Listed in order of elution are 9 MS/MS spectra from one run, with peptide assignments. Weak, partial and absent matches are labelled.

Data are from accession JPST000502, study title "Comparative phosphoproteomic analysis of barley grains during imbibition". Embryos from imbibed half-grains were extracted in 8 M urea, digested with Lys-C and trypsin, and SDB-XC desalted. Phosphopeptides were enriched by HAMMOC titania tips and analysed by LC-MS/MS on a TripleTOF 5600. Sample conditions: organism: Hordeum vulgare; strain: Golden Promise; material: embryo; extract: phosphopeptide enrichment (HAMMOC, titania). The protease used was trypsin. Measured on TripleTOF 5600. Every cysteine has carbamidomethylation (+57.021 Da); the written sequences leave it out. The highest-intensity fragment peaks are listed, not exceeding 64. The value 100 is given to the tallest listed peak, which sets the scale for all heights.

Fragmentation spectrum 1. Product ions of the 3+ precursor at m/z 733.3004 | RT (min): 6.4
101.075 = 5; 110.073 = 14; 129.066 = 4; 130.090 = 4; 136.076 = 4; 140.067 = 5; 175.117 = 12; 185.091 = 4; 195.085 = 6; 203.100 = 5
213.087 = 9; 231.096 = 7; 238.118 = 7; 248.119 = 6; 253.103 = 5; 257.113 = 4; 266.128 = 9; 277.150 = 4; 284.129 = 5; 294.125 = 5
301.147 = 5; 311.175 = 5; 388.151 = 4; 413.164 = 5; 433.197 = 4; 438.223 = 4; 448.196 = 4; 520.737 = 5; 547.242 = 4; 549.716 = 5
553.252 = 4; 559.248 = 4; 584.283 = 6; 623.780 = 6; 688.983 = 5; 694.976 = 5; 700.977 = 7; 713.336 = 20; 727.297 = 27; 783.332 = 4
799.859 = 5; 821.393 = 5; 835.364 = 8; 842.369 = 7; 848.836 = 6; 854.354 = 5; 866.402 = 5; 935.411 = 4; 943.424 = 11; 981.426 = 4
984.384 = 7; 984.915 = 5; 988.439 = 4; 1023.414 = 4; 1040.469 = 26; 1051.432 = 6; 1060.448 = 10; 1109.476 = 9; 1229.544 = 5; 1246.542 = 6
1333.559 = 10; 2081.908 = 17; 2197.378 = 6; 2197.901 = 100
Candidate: ETAEAGHASHS(+79.97)PTEEFFDR
Conf.: 99%
Lower-ranked matches: -
Elemental formula: C90H129N26O37P | Precursor error: +2.0 ppm
Fragment ions: Imm-H = 110.07, int AG = 129.07, y1 = 175.12, int GH = 195.09, a2 = 203.10, b2-H2O = 213.09, b2 = 231.10, b3-H2O = 284.13, b4-H2O = 413.16, y8^2+ = 520.74, y4 = 584.28, y10-H3PO4^2+ = 623.78, y5 = 713.34, parent-H2O^3+ = 727.30, y14-H3PO4^2+ = 799.86, y15-H3PO4^2+ = 835.36, y6 = 842.37, y14^2+ = 848.84, b9 = 854.35, y17-H3PO4^2+ = 935.41, y7 = 943.42, y17^2+ = 984.38, y8 = 1040.47, b11-H3PO4 = 1060.45, y9-H3PO4 = 1109.48, y10-H3PO4 = 1246.54, y11-H3PO4 = 1333.56

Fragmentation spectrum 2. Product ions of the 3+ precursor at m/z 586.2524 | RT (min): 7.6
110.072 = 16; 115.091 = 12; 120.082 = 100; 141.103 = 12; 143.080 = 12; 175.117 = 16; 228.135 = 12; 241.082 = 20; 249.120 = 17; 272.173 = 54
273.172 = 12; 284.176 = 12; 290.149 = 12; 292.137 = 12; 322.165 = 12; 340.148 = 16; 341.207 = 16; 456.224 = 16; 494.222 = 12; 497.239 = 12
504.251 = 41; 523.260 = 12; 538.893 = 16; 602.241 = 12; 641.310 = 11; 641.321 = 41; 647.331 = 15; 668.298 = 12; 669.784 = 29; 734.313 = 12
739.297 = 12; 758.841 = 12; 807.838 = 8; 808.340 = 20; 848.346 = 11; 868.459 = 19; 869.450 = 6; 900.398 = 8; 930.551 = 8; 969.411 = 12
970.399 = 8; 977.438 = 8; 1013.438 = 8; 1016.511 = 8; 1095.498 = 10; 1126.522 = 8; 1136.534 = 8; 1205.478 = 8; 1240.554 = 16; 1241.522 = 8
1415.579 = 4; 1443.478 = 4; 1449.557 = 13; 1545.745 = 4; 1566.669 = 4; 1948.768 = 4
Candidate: AAFEDQENIHYS(+79.97)PR
Conf.: 90%
Lower-ranked matches: -
Elemental formula: C73H106N21O28P | Precursor error: +5.7 ppm
Fragment ions: Imm-H = 110.07, Imm-F = 120.08, b2 = 143.08, y1 = 175.12, int NI = 228.14, y2 = 272.17, b3 = 290.15, y4-H3PO4 = 504.25, y12^3+ = 538.89, y4 = 602.24, y5-H3PO4 = 641.32, y10^2+ = 669.78, y11^2+ = 734.31, y5 = 739.30, y12-H3PO4^2+ = 758.84, y12^2+ = 807.84, y7-H3PO4 = 868.46, y10-H3PO4 = 1240.55, y11-H2O = 1449.56

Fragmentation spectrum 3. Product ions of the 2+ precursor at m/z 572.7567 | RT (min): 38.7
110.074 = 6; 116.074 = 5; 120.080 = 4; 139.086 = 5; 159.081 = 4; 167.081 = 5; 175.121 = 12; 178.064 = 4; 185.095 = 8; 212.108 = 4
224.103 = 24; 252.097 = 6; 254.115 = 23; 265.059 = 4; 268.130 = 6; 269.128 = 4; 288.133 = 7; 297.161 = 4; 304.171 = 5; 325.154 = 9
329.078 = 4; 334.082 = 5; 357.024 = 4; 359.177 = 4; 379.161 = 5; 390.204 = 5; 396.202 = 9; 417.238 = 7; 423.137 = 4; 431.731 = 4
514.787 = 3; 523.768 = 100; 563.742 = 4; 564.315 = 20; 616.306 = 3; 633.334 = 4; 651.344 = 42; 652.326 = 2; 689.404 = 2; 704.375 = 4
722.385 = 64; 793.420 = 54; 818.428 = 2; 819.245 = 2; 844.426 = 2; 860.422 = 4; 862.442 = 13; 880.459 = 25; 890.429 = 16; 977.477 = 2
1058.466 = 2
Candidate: S(+79.97)PSAASFLER
Conf.: 98%
Lower-ranked matches: -
Elemental formula: C46H74N13O19P | Precursor error: +2.4 ppm
Fragment ions: Imm-F = 120.08, b2-H3PO4 = 167.08, y1 = 175.12, b3-H3PO4 = 254.12, b2 = 265.06, b4-H3PO4 = 325.15, b3-H2O = 334.08, int FLE = 390.20, y3 = 417.24, y8-H2O^2+ = 431.73, parent-H3PO4^2+ = 523.77, parent-H2O^2+ = 563.74, y4 = 564.32, y5-H2O = 633.33, y5 = 651.34, y6-H2O = 704.38, y6 = 722.39, y7 = 793.42, y8-H2O = 862.44, y8 = 880.46

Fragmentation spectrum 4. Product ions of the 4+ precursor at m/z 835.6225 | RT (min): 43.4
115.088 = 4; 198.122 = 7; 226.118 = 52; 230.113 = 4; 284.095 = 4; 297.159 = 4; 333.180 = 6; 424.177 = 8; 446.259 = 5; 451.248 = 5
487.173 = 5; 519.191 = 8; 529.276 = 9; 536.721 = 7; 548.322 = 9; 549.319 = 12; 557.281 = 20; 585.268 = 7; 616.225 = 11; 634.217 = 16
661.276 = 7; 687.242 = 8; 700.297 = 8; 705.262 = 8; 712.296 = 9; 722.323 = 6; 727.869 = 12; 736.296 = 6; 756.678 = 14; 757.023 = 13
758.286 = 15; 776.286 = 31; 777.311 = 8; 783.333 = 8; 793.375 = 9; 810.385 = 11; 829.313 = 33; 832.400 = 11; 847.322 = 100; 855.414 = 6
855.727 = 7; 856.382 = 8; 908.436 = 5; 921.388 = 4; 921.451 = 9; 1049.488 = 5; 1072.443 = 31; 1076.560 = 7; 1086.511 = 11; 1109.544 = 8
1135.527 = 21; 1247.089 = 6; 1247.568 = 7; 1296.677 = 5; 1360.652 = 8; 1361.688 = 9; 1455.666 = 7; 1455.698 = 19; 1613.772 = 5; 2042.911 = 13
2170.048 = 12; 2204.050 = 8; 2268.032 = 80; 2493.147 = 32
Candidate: AM(+15.99)DGQDAAAPQPGAPPHPSS(+79.97)PLTQQAM(+15.99)ELEGK
Conf.: 65%
Lower-ranked matches: AM(+15.99)DGQDAAAPQPGAPPHPS(+79.97)SPLTQQAM(+15.99)ELEGK 15%; AM(+15.99)DGQDAAAPQPGAPPHPSSPLT(+79.97)QQAM(+15.99)ELEGK 10%
Too few site-determining ions to place the modification firmly.
Fragment ions (top candidate): int PQ-CO = 198.12, int PQ = 226.12, int TQ = 230.11, y3 = 333.18, y4 = 446.26, b5 = 519.19, int PGAPPH = 557.28, b6 = 634.22, b7-H2O = 687.24, b7 = 705.26, y21^3+ = 756.68, b8-H2O = 758.29, b8 = 776.29, y7 = 793.38, b9-H2O = 829.31, b9 = 847.32, y24^3+ = 855.41, y15^2+ = 856.38, y8 = 921.45, y9 = 1049.49, b11 = 1072.44, y23^2+ = 1247.09, y12-CH4SO = 1296.68, y12 = 1360.65, y15-H3PO4 = 1613.77, y18 = 2042.91, y21-H3PO4 = 2170.05, y21-CH4SO = 2204.05, y21 = 2268.03, y23 = 2493.15

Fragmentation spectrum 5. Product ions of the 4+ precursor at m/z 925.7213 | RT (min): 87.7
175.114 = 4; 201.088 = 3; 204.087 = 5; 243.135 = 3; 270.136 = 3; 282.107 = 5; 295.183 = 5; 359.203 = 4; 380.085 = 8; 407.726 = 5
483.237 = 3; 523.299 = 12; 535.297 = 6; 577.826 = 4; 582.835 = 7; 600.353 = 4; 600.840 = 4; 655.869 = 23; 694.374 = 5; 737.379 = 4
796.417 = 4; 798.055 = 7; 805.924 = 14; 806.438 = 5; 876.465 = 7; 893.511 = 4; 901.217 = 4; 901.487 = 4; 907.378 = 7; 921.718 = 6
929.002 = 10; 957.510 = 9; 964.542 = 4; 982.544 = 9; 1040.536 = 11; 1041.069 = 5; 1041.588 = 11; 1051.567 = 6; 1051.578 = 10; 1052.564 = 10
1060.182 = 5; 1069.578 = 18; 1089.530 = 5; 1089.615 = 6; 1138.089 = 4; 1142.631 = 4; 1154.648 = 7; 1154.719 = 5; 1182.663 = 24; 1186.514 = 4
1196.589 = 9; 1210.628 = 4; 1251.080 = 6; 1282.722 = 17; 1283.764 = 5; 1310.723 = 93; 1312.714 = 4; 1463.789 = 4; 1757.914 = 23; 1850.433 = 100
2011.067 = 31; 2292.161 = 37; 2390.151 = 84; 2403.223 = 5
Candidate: APTPRPPPPASLQPDS(+79.97)PGVFFTNAAAAAPLGSAHRR
Conf.: 90%
Lower-ranked matches: -
Elemental formula: C162H252N49O49P | Precursor error: +2.4 ppm
Fragment ions: b7^2+ = 359.20, int PDS(+79.97) = 380.09, b8^2+ = 407.73, b5 = 523.30, b11^2+ = 535.30, b12-H2O^2+ = 582.84, b13^2+ = 655.87, b16-H3PO4^2+ = 796.42, y16^2+ = 805.92, y8-NH3 = 876.47, y8 = 893.51, parent-H3PO4^4+ = 901.22, y18^2+ = 929.00, y19^2+ = 957.51, y9 = 964.54, b10 = 982.54, y21-H3PO4^2+ = 1040.54, a11 = 1041.59, b11-H2O = 1051.57, b11-NH3 = 1052.56, b11 = 1069.58, y21^2+ = 1089.53, b12 = 1182.66, y24-H3PO4^2+ = 1210.63, y24-NH3^2+ = 1251.08, a13 = 1282.72, b13 = 1310.72, y15 = 1463.79, y17 = 1757.91, parent^2+ = 1850.43, y20 = 2011.07, y23-H3PO4 = 2292.16, y23 = 2390.15

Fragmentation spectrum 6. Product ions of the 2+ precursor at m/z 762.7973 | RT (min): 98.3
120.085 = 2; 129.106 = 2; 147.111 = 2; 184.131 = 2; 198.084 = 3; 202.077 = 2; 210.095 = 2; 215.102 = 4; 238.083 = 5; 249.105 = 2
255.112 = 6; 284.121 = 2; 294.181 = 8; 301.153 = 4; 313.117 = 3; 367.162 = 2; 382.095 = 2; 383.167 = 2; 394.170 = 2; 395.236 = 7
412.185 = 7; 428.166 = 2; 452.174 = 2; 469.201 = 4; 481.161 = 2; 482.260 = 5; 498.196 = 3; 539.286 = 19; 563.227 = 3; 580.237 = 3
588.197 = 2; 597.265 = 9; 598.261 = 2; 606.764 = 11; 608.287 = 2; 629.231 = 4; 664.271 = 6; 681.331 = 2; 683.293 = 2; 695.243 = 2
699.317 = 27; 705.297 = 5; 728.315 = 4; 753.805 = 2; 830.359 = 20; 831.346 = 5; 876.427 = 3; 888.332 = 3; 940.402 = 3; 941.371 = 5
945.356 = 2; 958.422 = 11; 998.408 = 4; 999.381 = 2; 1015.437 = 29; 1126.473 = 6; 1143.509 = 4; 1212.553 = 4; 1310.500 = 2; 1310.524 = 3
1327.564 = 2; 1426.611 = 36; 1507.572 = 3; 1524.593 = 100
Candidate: VDS(+79.97)QGQMCGSTFK
Conf.: 99%
Lower-ranked matches: -
Elemental formula: C58H94N17O25PS2 | Precursor error: +1.0 ppm
Fragment ions: y1 = 147.11, b2 = 215.10, b3-H3PO4 = 284.12, y2 = 294.18, b3 = 382.10, y3 = 395.24, b4-H3PO4 = 412.19, b5-H3PO4 = 469.20, y4 = 482.26, y5 = 539.29, b6-H3PO4 = 597.27, y11-H3PO4^2+ = 606.76, y12-H3PO4^2+ = 664.27, b6 = 695.24, y6 = 699.32, b7-H3PO4 = 728.32, parent-H2O^2+ = 753.81, y7 = 830.36, b8-H3PO4 = 888.33, y8-H2O = 940.40, y8-NH3 = 941.37, b9-H3PO4 = 945.36, y8 = 958.42, y9-NH3 = 998.41, y9 = 1015.44, y10-NH3 = 1126.47, y10 = 1143.51, y11 = 1310.50, y12-H3PO4 = 1327.56, parent = 1524.59

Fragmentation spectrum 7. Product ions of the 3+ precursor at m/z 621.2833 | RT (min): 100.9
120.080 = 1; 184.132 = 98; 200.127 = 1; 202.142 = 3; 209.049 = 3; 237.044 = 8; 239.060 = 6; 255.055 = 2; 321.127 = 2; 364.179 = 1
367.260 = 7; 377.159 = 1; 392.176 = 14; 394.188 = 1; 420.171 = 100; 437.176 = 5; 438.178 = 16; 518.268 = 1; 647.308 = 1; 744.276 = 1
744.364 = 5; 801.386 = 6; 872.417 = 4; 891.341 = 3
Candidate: AQDQDEGFVAGPEQQSR
Conf.: 90%
Lower-ranked matches: -
Elemental formula: C76H116N24O31 | Precursor error: +2.3 ppm
Fragment ions: Imm-F = 120.08, y6-NH3^2+ = 364.18, y4 = 518.27, y5 = 647.31, b7 = 744.28, y6 = 744.36, y7 = 801.39, y8 = 872.42, b8 = 891.34

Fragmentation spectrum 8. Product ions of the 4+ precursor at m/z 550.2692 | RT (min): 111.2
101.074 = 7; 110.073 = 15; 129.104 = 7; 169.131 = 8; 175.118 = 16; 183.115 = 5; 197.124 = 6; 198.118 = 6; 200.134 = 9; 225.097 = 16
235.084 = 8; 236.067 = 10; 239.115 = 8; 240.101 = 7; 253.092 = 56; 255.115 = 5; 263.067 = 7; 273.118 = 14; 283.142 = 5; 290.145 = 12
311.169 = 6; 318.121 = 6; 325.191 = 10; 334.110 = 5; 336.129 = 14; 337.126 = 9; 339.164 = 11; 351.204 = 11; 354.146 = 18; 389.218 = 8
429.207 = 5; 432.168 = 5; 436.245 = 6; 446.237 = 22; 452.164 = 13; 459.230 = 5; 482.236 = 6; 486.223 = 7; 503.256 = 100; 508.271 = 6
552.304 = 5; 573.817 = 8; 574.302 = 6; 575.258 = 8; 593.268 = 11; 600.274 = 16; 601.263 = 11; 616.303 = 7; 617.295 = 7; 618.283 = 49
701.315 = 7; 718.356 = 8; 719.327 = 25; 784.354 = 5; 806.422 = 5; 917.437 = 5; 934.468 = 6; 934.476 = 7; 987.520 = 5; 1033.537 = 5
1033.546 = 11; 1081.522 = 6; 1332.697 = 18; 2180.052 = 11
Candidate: DHTKPVQQVLADM(+15.99)TNGGVDR with an M+1 precursor
Conf.: 90%
Lower-ranked matches: -
Elemental formula: C90H149N29O33S
Fragment ions: Imm-H = 110.07, y1 = 175.12, a2 = 225.10, b2-H2O = 235.08, int HT = 239.12, b2 = 253.09, y2-NH3 = 273.12, y2 = 290.15, int ADM(+15.99) = 334.11, b3-H2O = 336.13, b3 = 354.15, y3 = 389.22, y4-NH3 = 429.21, y4 = 446.24, b8-NH3^2+ = 459.23, b4 = 482.24, y5-NH3 = 486.22, y5 = 503.26, b9-H2O^2+ = 508.27, b10^2+ = 573.82, y6-NH3 = 600.27, y6 = 617.30, y7-NH3 = 701.32, y7 = 718.36, b7 = 806.42, b8-NH3 = 917.44, b8 = 934.48, b9 = 1033.55, b12 = 1332.70

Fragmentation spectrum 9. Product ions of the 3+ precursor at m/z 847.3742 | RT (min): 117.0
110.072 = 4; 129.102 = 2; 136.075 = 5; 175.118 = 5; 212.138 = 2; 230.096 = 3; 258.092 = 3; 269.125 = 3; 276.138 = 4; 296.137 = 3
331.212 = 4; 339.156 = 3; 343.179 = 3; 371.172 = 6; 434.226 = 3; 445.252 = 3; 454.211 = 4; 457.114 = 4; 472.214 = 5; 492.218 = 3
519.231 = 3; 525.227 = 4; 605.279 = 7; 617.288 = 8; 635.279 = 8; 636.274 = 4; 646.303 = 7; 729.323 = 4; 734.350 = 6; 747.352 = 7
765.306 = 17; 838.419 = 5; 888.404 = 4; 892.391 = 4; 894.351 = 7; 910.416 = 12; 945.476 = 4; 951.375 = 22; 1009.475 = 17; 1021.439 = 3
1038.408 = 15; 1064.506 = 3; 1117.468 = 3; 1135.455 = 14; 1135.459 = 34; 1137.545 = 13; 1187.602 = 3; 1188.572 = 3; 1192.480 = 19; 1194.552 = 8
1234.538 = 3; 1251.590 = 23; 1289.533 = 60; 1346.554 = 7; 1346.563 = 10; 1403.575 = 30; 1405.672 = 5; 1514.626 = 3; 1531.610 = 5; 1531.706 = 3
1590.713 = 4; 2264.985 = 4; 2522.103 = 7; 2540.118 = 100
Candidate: M(+15.99)KPCLTYVQGGPGPSGECCNGVR
Conf.: 98%
Lower-ranked matches: -
Elemental formula: C103H166N32O35S4 | Precursor error: -2.7 ppm
Fragment ions: Imm-Y = 136.08, y1 = 175.12, b2-CH4SO = 212.14, int PC-CO = 230.10, int PC = 258.09, int GGPG = 269.13, b2 = 276.14, y3 = 331.21, int PCL = 371.17, y4 = 445.25, int PGPSGE = 525.23, y5 = 605.28, b11-H2O^2+ = 617.29, y12-H2O^2+ = 636.27, b5 = 646.30, int PCLTYV = 734.35, b6 = 747.35, y6 = 765.31, b17^2+ = 888.40, b7-H2O = 892.39, y7 = 894.35, b7 = 910.42, y8 = 951.38, b8 = 1009.48, y9 = 1038.41, y10 = 1135.46, b9 = 1137.55, y11 = 1192.48, b10 = 1194.55, b11-NH3 = 1234.54, b11 = 1251.59, y12 = 1289.53, y13 = 1346.55, y14 = 1403.58, b13 = 1405.67, y15-NH3 = 1514.63, y21 = 2264.99, parent = 2540.12